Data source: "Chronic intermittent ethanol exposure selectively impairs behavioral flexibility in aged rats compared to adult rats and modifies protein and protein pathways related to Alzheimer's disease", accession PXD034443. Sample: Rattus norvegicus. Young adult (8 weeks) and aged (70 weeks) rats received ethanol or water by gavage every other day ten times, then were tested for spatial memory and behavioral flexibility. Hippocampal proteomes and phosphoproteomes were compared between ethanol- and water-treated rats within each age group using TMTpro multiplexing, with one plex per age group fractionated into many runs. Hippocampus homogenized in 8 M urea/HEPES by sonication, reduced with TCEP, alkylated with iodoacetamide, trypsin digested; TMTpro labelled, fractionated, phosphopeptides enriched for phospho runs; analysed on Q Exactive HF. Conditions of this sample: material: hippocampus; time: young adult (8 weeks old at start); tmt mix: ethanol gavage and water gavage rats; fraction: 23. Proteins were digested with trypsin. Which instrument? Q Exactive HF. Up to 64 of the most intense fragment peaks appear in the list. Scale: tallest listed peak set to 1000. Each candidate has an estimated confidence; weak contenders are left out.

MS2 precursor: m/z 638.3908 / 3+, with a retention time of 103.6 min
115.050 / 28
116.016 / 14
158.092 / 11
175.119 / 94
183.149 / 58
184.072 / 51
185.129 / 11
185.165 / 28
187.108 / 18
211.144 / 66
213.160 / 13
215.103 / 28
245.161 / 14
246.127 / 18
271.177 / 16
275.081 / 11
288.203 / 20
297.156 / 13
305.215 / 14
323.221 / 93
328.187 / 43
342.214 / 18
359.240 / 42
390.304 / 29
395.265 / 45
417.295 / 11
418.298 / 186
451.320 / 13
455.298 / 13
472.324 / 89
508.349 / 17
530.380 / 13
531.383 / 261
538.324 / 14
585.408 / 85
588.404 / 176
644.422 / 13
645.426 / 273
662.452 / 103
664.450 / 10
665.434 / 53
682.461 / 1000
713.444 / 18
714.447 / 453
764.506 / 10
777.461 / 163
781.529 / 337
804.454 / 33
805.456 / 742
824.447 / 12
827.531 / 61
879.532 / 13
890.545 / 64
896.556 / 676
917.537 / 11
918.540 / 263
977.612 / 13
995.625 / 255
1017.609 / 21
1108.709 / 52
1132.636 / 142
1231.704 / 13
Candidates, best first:
1. [+304.2071]-LLGGC[+57.0215]LVDVPLLALR	0.99
Modified residues: a TMTpro tag on the N-terminus and carbamidomethylation on C5
Elemental formula: C81[13C]7H154N20[15N]2O22S
Monoisotopic mass: 1912.1504 Da
Precursor mass error: +0.1 ppm
Matched intensity: 85%
Bond coverage: 14 of 14
Order not shown by the fragments: none
Peaks accounted for:
115.050 / 28 [int GG]
116.016 / 14 [n/a]
158.092 / 11 [y1-NH3]
175.119 / 94 [y1]
183.149 / 58 [int PL-CO]
184.072 / 51 [n/a]
185.129 / 11 [int LA]
185.165 / 28 [int LV-CO]
187.108 / 18 [int VD-CO]
211.144 / 66 [int PL]
213.160 / 13 [int LV]
215.103 / 28 [int VD]
245.161 / 14 [n/a]
246.127 / 18 [n/a]
271.177 / 16 [y2-NH3]
275.081 / 11 [int GGC[+57.0215]]
288.203 / 20 [y2]
297.156 / 13 [n/a]
305.215 / 14 [cleaved tag]
323.221 / 93 [n/a]
328.187 / 43 [int LVD]
342.214 / 18 [y3-NH3]
359.240 / 42 [y3]
390.304 / 29 [a1]
395.265 / 45 [int PLLA]
417.295 / 11 [n/a]
418.298 / 186 [b1]
451.320 / 13 [n/a]
455.298 / 13 [y4-NH3]
472.324 / 89 [y4]
508.349 / 17 [int PLLAL]
530.380 / 13 [n/a]
531.383 / 261 [b2]
538.324 / 14 [n/a]
585.408 / 85 [y5]
588.404 / 176 [b3]
644.422 / 13 [n/a]
645.426 / 273 [b4]
662.452 / 103 [n/a]
664.450 / 10 [n/a]
665.434 / 53 [y6-NH3]
682.461 / 1000 [y6]
713.444 / 18 [n/a]
714.447 / 453 [n/a]
764.506 / 10 [y7-NH3]
777.461 / 163 [a5]
781.529 / 337 [y7]
804.454 / 33 [n/a]
805.456 / 742 [b5]
824.447 / 12 [n/a]
827.531 / 61 [n/a]
879.532 / 13 [y8-NH3]
890.545 / 64 [a6]
896.556 / 676 [y8]
917.537 / 11 [n/a]
918.540 / 263 [b6]
977.612 / 13 [y9-H2O]
995.625 / 255 [y9]
1017.609 / 21 [b7]
1108.709 / 52 [y10]
1132.636 / 142 [b8]
1231.704 / 13 [b9]